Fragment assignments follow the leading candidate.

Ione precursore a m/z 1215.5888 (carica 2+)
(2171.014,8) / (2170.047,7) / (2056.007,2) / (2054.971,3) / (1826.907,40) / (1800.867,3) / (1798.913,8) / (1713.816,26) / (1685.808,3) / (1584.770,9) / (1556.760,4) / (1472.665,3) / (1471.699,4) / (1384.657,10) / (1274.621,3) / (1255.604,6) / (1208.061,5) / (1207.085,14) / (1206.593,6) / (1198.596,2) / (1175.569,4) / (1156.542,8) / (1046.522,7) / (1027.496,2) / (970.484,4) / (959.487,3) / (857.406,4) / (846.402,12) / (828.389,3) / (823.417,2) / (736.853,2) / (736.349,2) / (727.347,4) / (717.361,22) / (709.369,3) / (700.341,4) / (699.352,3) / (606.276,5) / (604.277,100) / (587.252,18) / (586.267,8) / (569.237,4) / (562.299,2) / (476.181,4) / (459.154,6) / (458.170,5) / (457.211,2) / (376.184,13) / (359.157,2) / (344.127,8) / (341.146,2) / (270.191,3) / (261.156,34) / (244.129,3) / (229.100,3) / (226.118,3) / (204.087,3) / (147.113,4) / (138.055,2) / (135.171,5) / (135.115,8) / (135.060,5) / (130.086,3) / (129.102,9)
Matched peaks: y1 +K 147.113; y2 +N 261.156; y3 +D 376.184; y5 +PM 604.277; y6 +L 717.361; y7 +E 846.402; y8 +I 959.487; y9 +S 1046.522; y10 +E 1175.569; y11 +V 1274.621; b2 +IR 270.191; b4 +EY 562.299; b5 +F 709.369; b7 +GG 823.417; b8 +F 970.484; b9 +G 1027.496; b10 +E 1156.542; b11 +V 1255.604; b12 +E 1384.657; b13 +S 1471.699; b13(2+) 736.349; b14 +I 1584.770; b15 +E 1713.816; b15(2+) 857.406; b16 +L 1826.907; b18 +PM 2054.971; b19 +D 2170.047; y1-H2O 129.102; y1-NH3 130.086; y2-NH3 244.129; y3-NH3 359.157; y5-H2O 586.267; y5-NH3 587.252; y6-H2O 699.352; y6-NH3 700.341; y7-H2O 828.389; b13-H2O(2+) 727.347; a16 1798.913; p-H2O(2+) 1206.593; p-NH3(2+) 1207.085; internal PM 229.100; internal PMD 344.127; internal LPMD 457.211; internal PMDN 458.170; b13(2+)+i 736.853
Potential peptides: {"IREYFGGFGEVESIELPMDNK": "99%"}
Elemental formula: C109H164N26O35S
Calculated mass: 2429.1573 Da
Share of listed intensity explained: 85%
Organism: Mus musculus
Order not fixed by the main ion series: I1-R2, E3-Y4, P17-M18

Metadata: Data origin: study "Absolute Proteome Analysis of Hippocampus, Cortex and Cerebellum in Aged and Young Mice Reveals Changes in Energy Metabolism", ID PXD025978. The sample comes from Mus musculus. Sample conditions: strain: C57BL/10J; extract: SDS lysate, MED FASP LysC and trypsin digest. The digesting enzyme was trypsin. The instrument in this experiment was Q Exactive HF; ions were fragmented by HCD.